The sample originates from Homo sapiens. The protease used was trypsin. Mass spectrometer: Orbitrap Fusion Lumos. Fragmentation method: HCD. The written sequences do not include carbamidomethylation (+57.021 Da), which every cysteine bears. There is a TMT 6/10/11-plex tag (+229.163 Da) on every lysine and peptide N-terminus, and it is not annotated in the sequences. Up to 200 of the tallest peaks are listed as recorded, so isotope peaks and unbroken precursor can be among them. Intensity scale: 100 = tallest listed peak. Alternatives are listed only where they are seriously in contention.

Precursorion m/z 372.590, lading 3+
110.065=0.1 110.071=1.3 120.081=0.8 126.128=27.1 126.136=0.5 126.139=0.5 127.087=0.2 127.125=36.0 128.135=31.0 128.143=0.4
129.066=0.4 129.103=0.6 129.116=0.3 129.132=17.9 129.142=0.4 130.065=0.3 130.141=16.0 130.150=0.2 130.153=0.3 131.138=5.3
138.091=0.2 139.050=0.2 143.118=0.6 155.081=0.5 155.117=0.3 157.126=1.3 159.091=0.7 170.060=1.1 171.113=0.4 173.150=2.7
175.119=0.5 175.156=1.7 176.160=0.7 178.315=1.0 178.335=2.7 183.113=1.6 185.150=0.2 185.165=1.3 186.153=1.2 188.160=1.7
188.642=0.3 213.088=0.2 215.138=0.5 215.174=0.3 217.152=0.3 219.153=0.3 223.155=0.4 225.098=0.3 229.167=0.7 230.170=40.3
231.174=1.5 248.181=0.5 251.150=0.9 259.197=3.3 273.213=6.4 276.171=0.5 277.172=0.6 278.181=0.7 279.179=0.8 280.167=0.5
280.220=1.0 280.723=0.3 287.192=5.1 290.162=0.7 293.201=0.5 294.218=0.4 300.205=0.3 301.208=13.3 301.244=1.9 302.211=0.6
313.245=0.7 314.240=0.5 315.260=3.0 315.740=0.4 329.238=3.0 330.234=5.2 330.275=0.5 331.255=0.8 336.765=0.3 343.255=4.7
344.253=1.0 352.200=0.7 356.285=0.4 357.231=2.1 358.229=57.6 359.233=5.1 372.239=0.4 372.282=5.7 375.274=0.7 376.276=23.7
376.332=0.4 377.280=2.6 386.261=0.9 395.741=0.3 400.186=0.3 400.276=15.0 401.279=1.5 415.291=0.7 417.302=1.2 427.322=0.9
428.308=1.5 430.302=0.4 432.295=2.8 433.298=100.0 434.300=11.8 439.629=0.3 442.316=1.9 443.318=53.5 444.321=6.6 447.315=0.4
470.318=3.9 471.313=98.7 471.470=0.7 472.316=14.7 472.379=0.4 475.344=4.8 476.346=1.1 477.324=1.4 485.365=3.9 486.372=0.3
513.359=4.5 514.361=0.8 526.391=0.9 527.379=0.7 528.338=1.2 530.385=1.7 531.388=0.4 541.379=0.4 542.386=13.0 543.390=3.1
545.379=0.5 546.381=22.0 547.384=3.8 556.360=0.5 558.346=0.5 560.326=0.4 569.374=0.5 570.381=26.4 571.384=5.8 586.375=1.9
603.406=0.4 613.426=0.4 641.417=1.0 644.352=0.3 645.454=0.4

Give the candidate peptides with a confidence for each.
AGLVIGK (good)

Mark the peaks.
reporter ion 126.13
reporter ion 126.14
reporter ion 127.13
reporter ion 128.14
reporter ion 128.14
reporter ion 129.13
reporter ion 129.14
reporter ion 130.14
reporter ion 131.14
int GL-CO 143.12
int GL 171.11
y1++ 188.64
y2++ 217.15
whole tag 230.17
whole tag 13C 231.17
a1 273.21
b1 301.21
b1 13C 302.21
a2 330.23
b2 358.23
b2 13C 359.23
y1 376.28
y1 13C 377.28
y2 433.30
y2 13C 434.30
a3 443.32
a3 13C 444.32
b3 471.31
b3 13C 472.32
a4 542.39
a4 13C 543.39
y3 546.38
y3 13C 547.38
b4 570.38
b4 13C 571.38
y4 645.45

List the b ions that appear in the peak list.
b1, b2, b3 and b4.

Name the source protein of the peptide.
Far upstream element-binding protein 1 (FUBP1, Q96AE4), residues 197 to 203; it is shared, with other genes numbering 1.